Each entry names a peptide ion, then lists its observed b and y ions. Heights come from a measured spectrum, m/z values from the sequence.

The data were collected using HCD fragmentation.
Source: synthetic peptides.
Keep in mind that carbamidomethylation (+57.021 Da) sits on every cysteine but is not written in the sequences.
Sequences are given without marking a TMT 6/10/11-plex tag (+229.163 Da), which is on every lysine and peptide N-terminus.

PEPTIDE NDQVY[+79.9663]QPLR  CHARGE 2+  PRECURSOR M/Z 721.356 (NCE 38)
175.119=100 [y(1)]
288.203=5 [y(2)]
344.213=26 [b(1)]
385.256=33 [y(3)]
459.240=81 [b(2)]
513.314=7 [y(4)]
587.299=36 [b(3)]
686.367=43 [b(4)]
756.344=7 [y(5)]
855.412=5 [y(6)]
929.397=13 [b(5)]
983.471=4 [y(7)]
1057.455=16 [b(6)]
1098.498=6 [y(8)]
1154.508=2 [b(7)]
1267.592=9 [b(8)]

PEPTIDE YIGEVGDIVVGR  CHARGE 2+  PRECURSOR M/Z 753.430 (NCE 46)
175.119=69 [y(1)]
232.140=27 [y(2)]
331.209=20 [y(3)]
358.208=2 [y(7)++]
393.234=97 [b(1)]
430.277=17 [y(4)]
506.318=29 [b(2)]
543.361=100 [y(5)]
563.339=26 [b(3)]
658.388=5 [y(6)]
692.382=81 [b(4)]
715.410=8 [y(7)]
791.450=13 [b(5)]
814.478=16 [y(8)]
848.472=9 [b(6)]
943.521=3 [y(9)]
963.498=96 [b(7)]
1000.542=14 [y(10)]
1076.583=8 [b(8)]
1113.626=9 [y(11)]
1175.651=1 [b(9)]

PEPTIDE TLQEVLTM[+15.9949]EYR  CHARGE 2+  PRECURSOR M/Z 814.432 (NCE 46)
175.119=65 [y(1)]
331.218=62 [b(1)]
338.182=75 [y(2)]
444.302=40 [b(2)]
467.225=10 [y(3)]
572.361=55 [b(3)]
701.403=100 [b(4)]
800.472=36 [b(5)]
913.556=9 [b(6)]
1014.603=2 [b(7)]

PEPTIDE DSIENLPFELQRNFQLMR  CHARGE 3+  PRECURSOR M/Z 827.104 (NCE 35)
175.119=75 [y(1)]
306.159=8 [y(2)]
345.197=42 [b(1)]
419.243=8 [y(3)]
432.229=33 [b(2)]
545.313=33 [b(3)]
547.302=8 [y(4)]
603.332=25 [y(9)++]
674.356=50 [b(4)]
694.370=8 [y(5)]
788.399=100 [b(5)]
789.914=17 [y(12)++]
808.413=17 [y(6)]
901.483=58 [b(6)]
903.478=17 [y(14)++]
1031.034=17 [b(15)++]
1068.057=25 [y(17)++]
1153.096=8 [b(17)++]
1274.647=8 [b(9)]

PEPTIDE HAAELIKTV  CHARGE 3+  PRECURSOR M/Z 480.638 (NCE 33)
110.071=4 [immonium H]
118.086=3 [y(1)]
184.118=3 [b(1)++]
219.134=28 [y(2)]
219.637=20 [b(2)++]
255.155=33 [b(3)++]
319.677=100 [b(4)++]
367.229=23 [b(1)]
376.219=55 [b(5)++]
432.761=1 [b(6)++]
438.266=26 [b(2)]
509.303=27 [b(3)]
576.392=98 [y(3)]
611.390=52 [b(7)++]
638.346=98 [b(4)]
661.913=2 [b(8)++]
689.476=37 [y(4)]
751.430=51 [b(5)]
802.560=10 [y(5)]
864.514=2 [b(6)]
931.603=3 [y(6)]

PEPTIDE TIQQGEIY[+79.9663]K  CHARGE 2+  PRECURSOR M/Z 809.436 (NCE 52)
331.218=100 [b(1)]
376.276=20 [y(1)]
444.302=25 [b(2)]
572.361=15 [b(3)]
619.305=5 [y(2)]
700.419=5 [b(4)]
732.389=1 [y(3)]
757.441=5 [b(5)]
886.483=3 [b(6)]